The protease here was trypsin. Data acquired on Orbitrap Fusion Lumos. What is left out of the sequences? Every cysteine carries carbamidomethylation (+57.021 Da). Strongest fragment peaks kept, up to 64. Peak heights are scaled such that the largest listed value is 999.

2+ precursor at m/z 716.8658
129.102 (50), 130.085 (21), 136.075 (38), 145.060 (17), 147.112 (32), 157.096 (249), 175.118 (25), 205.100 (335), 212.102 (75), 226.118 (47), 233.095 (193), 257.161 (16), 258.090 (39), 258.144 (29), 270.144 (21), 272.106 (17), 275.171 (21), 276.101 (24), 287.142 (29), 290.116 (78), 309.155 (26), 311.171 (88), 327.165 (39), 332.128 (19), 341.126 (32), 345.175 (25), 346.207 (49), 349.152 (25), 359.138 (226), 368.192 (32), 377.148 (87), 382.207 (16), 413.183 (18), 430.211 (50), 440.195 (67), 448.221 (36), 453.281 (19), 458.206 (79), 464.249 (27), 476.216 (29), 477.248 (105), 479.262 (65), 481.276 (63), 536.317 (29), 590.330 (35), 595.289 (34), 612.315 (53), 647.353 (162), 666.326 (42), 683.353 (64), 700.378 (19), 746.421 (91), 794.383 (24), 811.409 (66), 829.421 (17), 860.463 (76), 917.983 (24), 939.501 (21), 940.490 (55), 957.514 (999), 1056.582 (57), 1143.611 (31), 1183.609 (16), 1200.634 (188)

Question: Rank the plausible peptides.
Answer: TMGSVPNVGLMAQK 99%

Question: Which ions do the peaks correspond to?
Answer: 147.112 = y1 | 275.171 = y2 | 346.207 = y3 | 477.248 = y4 | 590.330 = y5 | 647.353 = y6 | 746.421 = y7 | 860.463 = y8 | 957.514 = y9 | 479.262 = y9²⁺ | 1056.582 = y10 | 1143.611 = y11 | 1200.634 = y12 | 233.095 = b2 | 290.116 = b3 | 377.148 = b4 | 476.216 = b5 | 129.102 = y1-H2O | 130.085 = y1-NH3 | 257.161 = y2-H2O | 258.144 = y2-NH3 | 940.490 = y9-NH3 | 1183.609 = y12-NH3 | 272.106 = b3-H2O | 359.138 = b4-H2O | 458.206 = b5-H2O | 205.100 = a2 | 349.152 = a4 | 448.221 = a5 | 145.060 = int(GS) | 157.096 = int(VG) | 212.102 = int(PN) | 258.090 = int(MGS-H2O) | 276.101 = int(MGS) | 311.171 = int(VPN) | 368.192 = int(PNVG) | 481.276 = int(PNVGL) | 612.315 = int(PNVGLM)

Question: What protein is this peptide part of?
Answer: Isocitrate dehydrogenase [NADP] (Fjoh_2181, A5FHV4), residues 402 to 415.

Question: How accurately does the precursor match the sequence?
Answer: Since the calculated m/z is 716.8680, the error works out to -3.0 ppm.